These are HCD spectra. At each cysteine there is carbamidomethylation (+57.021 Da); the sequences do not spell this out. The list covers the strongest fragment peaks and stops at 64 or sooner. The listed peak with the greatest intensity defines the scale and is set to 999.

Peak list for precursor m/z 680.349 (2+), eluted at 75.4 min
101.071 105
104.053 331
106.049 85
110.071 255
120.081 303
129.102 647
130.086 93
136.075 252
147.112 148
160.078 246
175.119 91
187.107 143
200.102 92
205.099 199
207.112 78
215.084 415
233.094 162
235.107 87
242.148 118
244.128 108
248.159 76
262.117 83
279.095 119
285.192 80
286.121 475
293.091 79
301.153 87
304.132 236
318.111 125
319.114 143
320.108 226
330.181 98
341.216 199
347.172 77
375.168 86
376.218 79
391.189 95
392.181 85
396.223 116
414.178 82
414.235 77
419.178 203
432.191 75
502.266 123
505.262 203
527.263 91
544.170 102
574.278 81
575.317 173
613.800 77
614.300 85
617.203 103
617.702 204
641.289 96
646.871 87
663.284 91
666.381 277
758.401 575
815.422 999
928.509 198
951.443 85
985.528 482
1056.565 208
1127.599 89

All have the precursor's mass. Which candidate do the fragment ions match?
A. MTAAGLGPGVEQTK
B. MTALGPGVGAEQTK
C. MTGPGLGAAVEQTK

A, peptide MTAAGLGPGVEQTK. Totals of matched b and y ions: 14 for A, 8 for B and 7 for C.

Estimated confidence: 99%
Labelled peaks:
147.112 y1
248.159 y2
376.218 y3
505.262 y4
758.401 y7
815.422 y8
928.509 y9
985.528 y10
1056.565 y11
1127.599 y12
233.094 b2
304.132 b3
375.168 b4
432.191 b5
129.102 y1-H2O
130.086 y1-NH3
215.084 b2-H2O
286.121 b3-H2O
414.178 b5-H2O
527.263 b6-H2O
205.099 a2
347.172 a4
200.102 AAG internal
242.148 AGL internal
244.128 TAA internal
101.071 immonium Q
104.053 immonium M